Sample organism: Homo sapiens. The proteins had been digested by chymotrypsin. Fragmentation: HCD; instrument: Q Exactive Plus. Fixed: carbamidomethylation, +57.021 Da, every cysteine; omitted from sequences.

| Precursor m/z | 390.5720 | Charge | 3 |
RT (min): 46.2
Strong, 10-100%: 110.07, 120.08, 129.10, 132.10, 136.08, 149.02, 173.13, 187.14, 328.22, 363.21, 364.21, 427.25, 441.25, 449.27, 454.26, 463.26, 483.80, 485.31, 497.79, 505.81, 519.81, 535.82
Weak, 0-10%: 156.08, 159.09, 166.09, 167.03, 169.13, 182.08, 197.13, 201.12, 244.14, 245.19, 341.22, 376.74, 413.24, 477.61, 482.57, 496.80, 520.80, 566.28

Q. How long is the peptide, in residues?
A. Residue count: 10.

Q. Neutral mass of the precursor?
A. Using (m/z − 1.00728) × 3, the mass is 1168.694 Da.

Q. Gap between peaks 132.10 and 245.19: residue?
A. Difference 113.09, in line with leucine or isoleucine (L/I) (residue mass 113.08).

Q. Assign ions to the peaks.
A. 132.10 is y1, 245.19 is y2, 535.82 is y9^2, 201.12 is b2, 364.21 is b6^2, 463.26 is b8^2, 519.81 is b9^2, 328.22 is y3-H2O, 454.26 is b8-H2O^2, 173.13 is a2

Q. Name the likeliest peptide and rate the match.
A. VTVRRDPTLL
Match confidence: high